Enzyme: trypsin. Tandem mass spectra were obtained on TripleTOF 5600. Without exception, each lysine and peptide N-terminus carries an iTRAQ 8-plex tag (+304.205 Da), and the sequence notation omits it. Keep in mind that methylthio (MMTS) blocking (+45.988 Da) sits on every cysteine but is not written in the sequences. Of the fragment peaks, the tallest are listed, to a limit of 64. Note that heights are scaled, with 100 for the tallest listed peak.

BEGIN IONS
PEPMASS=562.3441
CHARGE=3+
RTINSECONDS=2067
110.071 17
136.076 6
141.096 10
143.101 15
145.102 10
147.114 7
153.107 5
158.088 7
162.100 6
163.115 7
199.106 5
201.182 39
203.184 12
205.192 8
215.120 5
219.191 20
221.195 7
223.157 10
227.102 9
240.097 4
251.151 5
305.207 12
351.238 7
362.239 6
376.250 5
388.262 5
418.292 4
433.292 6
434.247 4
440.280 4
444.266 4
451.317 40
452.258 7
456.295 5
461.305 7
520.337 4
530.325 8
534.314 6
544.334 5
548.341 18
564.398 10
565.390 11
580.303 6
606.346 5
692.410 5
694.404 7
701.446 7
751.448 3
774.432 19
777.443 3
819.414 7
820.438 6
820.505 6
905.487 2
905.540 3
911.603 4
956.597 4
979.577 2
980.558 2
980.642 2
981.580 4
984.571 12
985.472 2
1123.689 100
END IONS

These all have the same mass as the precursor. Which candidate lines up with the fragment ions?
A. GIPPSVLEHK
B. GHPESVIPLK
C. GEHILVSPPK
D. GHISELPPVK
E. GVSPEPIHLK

E = GVSPEPIHLK. Matched b and y ions per candidate: 2 for A, 3 for B, 2 for C, 2 for D and 10 for E.

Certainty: 99%
What each peak is: {"imm H": 110.071, "y3 2+": 351.238, "b1": 362.239, "y1": 451.317, "y5 2+": 456.295, "b2": 461.305, "a3": 520.337, "b3-H2O": 530.325, "b3": 548.341, "y2": 564.398, "b5": 774.432, "y5": 911.603, "b7": 984.571}